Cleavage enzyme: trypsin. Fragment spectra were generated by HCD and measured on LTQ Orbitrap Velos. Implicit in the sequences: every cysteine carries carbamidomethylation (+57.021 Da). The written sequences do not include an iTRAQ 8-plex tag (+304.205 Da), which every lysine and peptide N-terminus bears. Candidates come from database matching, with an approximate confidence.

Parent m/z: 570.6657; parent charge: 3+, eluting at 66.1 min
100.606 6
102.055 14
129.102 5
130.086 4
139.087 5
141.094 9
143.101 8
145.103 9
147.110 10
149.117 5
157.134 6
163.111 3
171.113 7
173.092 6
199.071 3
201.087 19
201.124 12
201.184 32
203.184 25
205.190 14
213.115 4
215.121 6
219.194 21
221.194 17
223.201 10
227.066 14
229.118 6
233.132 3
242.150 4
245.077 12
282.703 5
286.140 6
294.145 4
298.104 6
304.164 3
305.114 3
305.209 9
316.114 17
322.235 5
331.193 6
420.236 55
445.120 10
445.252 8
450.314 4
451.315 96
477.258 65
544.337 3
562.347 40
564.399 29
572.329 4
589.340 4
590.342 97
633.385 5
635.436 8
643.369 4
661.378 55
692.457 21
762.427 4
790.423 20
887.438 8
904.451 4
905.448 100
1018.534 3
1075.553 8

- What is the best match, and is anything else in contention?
  DGLAEDLGALK 99%

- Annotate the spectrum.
  y1	451.315
y2	564.399
y2^2	282.703
y3	635.436
y4	692.457
b1	420.236
b2	477.258
b3	590.342
b4	661.378
b5	790.423
b6	905.448
b7	1018.534
b8	1075.553
b3-18	572.329
b4-18	643.369
b6-18	887.438
a3	562.347
a4	633.385
a5	762.427
int GL	171.113
int AE-28	173.092
int AE	201.087
int DL-28	201.124
int ED-18	227.066
int DL	229.118
int GLA	242.150
int ED	245.077
int DLG	286.140
int AED-18	298.104
int AED	316.114
E immonium	102.055
whole tag	305.209

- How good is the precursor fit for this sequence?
  Compared with the calculated m/z (570.6680), the error amounts to -4.0 ppm.

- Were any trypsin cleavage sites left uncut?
  No.

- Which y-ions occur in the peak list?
  y1, y2, y3 and y4.

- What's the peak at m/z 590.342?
  Ion: b3. m/z: 590.342. Corresponds to the first 3 residues (DGL), charge 1+.